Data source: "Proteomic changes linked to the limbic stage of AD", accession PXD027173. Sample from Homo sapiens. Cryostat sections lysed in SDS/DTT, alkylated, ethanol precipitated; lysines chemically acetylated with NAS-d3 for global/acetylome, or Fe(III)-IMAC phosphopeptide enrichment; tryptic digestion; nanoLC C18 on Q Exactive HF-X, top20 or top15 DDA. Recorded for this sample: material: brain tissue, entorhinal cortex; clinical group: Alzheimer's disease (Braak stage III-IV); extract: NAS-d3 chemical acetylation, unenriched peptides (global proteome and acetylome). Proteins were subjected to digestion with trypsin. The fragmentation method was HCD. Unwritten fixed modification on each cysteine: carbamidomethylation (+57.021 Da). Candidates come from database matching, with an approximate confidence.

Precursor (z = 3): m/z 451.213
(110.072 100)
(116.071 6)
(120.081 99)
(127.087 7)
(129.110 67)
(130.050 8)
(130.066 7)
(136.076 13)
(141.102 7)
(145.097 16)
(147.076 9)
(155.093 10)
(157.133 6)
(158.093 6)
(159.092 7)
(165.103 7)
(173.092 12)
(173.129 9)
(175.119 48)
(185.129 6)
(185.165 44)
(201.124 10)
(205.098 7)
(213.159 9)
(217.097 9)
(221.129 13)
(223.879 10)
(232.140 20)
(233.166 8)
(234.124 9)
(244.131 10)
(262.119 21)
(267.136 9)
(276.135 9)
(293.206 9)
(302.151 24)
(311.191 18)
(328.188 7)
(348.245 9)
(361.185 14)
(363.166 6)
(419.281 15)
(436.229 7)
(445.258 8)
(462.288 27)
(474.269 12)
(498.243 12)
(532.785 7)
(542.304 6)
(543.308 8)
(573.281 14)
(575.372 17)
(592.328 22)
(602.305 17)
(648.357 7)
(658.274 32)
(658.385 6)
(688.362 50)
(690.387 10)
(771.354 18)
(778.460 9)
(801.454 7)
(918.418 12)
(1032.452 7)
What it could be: {"ATFNFLCHEGR": 0.99}
Elemental formula: C59H86N18O17S
Theoretical neutral mass: 1350.6139 Da
Share of listed intensity explained: 40%
Bond coverage: 8 of 10
Observed mass: 1350.617 Da
Identified fragments:
(110.072 100) (H immonium)
(116.071 6) (unassigned)
(120.081 99) (F immonium)
(127.087 7) (unassigned)
(129.110 67) (unassigned)
(130.050 8) (unassigned)
(130.066 7) (unassigned)
(136.076 13) (unassigned)
(141.102 7) (unassigned)
(145.097 16) (a2)
(147.076 9) (unassigned)
(155.093 10) (unassigned)
(157.133 6) (unassigned)
(158.093 6) (y1-NH3)
(159.092 7) (unassigned)
(165.103 7) (unassigned)
(173.092 12) (b2)
(173.129 9) (unassigned)
(175.119 48) (y1)
(185.129 6) (unassigned)
(185.165 44) (unassigned)
(201.124 10) (unassigned)
(205.098 7) (unassigned)
(213.159 9) (unassigned)
(217.097 9) (unassigned)
(221.129 13) (unassigned)
(223.879 10) (unassigned)
(232.140 20) (y2)
(233.166 8) (unassigned)
(234.124 9) (unassigned)
(244.131 10) (unassigned)
(262.119 21) (unassigned)
(267.136 9) (unassigned)
(276.135 9) (unassigned)
(293.206 9) (unassigned)
(302.151 24) (b3-H2O)
(311.191 18) (unassigned)
(328.188 7) (unassigned)
(348.245 9) (unassigned)
(361.185 14) (y3)
(363.166 6) (internal TFN)
(419.281 15) (unassigned)
(436.229 7) (unassigned)
(445.258 8) (unassigned)
(462.288 27) (unassigned)
(474.269 12) (unassigned)
(498.243 12) (y4)
(532.785 7) (unassigned)
(542.304 6) (unassigned)
(543.308 8) (unassigned)
(573.281 14) (unassigned)
(575.372 17) (unassigned)
(592.328 22) (unassigned)
(602.305 17) (unassigned)
(648.357 7) (unassigned)
(658.274 32) (y5)
(658.385 6) (unassigned)
(688.362 50) (unassigned)
(690.387 10) (unassigned)
(771.354 18) (y6)
(778.460 9) (unassigned)
(801.454 7) (unassigned)
(918.418 12) (y7)
(1032.452 7) (unassigned)